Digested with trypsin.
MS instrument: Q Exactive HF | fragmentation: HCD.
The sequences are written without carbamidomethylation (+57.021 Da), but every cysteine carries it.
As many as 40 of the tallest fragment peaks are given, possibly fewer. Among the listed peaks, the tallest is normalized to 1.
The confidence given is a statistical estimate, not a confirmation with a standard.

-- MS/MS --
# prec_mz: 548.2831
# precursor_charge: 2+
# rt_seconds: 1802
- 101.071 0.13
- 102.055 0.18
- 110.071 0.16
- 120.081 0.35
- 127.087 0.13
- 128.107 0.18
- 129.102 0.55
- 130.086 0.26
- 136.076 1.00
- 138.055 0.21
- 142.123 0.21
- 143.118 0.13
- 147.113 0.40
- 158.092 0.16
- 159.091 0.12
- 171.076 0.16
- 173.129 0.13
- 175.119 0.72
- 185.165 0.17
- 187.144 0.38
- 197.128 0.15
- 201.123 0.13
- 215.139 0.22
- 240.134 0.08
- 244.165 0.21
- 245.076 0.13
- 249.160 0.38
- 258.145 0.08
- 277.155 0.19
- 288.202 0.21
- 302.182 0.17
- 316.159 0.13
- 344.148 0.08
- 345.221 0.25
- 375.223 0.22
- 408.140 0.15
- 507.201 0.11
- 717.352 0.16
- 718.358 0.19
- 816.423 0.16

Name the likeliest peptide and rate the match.
ITYDEVVEK
How sure: confident

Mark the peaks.
136.076 [imm(Y)] | 129.102 [y1-H2O] | 147.113 [y1] | 187.144 [a2] | 130.086 [y1-NH3] | 215.139 [b2] | 375.223 [y3] | 718.358 [y6] | 102.055 [imm(E)] | 197.128 [b2-H2O] | 408.140 [int YDE] | 344.148 [int DEV] | 258.145 [y2-H2O]

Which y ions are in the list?
y1, y3 and y6.